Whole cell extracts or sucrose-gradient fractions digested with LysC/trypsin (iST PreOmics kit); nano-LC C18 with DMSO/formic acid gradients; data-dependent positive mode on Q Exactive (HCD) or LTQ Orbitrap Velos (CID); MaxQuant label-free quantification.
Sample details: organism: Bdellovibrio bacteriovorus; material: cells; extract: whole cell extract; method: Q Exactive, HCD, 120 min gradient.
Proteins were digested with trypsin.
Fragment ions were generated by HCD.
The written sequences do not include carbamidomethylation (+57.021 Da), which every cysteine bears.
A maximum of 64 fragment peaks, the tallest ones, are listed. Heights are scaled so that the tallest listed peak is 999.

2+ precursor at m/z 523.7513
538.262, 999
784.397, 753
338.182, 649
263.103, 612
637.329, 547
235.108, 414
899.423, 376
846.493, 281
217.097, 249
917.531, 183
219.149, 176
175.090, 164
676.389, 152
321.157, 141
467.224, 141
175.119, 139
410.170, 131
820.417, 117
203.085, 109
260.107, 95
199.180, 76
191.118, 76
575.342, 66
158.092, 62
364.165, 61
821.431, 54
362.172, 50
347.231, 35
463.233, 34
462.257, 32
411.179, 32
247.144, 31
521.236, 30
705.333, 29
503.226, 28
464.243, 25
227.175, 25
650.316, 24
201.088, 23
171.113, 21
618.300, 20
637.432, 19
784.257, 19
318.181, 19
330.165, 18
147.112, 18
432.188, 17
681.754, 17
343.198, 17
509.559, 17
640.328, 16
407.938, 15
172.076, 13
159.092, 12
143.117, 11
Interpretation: FDFVAEYR
Confidence: very strong
Formula: C50H67N11O14; Monoisotopic mass: 1045.4869 Da; Mass error: +1.1 ppm; Explained intensity: 71%; Cleavages seen: 7 of 7; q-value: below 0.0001; Neutral mass: 1045.488 Da; Residues the ladder does not order: none
Peaks accounted for:
143.117 internal VA-CO
158.092 y1-NH3+
171.113 internal VA
175.119 y1+
201.088 internal AE
219.149 internal FV-CO
235.108 a2+
247.144 internal FV
263.103 b2+
318.181 internal FVA
321.157 y2-NH3+
338.182 y2+
362.172 internal DFV
410.170 b3+
467.224 y3+
521.236 y4-NH3+
538.262 y4+
637.329 y5+
784.397 y6+
899.423 y7+